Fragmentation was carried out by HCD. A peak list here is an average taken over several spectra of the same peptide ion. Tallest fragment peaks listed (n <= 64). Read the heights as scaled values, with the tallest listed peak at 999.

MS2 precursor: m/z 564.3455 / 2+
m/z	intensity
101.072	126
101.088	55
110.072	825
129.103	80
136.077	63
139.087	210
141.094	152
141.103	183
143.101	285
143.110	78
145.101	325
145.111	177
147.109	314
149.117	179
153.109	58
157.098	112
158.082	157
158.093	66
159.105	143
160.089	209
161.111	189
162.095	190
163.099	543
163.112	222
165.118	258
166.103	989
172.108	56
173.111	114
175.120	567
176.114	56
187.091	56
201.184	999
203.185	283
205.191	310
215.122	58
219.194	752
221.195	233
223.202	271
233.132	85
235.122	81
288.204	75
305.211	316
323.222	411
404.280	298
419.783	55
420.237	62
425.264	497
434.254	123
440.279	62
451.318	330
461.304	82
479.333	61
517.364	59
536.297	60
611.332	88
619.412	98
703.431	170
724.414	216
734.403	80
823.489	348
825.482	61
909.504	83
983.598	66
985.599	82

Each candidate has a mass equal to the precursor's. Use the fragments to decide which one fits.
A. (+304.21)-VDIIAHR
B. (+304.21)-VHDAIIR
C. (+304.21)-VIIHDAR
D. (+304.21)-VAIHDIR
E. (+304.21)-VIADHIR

(+304.21)-VIADHIR (E).

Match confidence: very high
Peak assignments: {"110.07": "imm(H)", "158.09": "y1-NH3", "175.12": "y1", "288.20": "y2", "305.21": "whole tag", "404.28": "b1", "425.26": "y3", "517.36": "b2", "611.33": "y5", "703.43": "b4", "724.41": "y6"}